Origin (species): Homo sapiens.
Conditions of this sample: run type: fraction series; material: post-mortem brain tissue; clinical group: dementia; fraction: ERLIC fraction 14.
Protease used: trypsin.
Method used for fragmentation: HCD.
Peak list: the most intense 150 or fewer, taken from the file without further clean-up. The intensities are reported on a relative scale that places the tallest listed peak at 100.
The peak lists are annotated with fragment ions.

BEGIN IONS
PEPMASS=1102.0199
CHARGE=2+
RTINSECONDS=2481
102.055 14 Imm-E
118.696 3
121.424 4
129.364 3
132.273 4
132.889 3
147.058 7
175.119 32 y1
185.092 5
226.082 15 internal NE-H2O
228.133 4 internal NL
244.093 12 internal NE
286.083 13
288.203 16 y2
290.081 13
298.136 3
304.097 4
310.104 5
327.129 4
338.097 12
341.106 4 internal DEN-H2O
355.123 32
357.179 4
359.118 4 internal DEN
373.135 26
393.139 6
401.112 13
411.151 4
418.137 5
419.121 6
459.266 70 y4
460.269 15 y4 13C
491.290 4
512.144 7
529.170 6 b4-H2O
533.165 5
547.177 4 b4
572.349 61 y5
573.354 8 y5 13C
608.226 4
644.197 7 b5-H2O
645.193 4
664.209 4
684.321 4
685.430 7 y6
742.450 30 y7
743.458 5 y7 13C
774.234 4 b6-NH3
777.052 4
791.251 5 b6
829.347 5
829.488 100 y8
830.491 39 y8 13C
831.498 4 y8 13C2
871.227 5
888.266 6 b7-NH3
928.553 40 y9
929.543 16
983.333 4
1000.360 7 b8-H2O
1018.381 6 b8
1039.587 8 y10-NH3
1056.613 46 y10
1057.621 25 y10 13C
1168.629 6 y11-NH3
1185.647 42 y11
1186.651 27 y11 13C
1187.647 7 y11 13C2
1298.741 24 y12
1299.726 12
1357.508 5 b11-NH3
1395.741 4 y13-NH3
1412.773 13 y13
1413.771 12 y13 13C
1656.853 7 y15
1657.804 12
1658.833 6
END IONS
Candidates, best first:
* (+43.01)-ENEMDENLEQVSGIIGNLR - 95%
Formula: C89H147N27O36S
Monoisotopic mass: 2202.0223 Da
Error: +1.3 ppm
Share of listed intensity explained: 73%
Backbone bonds with an ion: 13 of 18
Taxon: Homo sapiens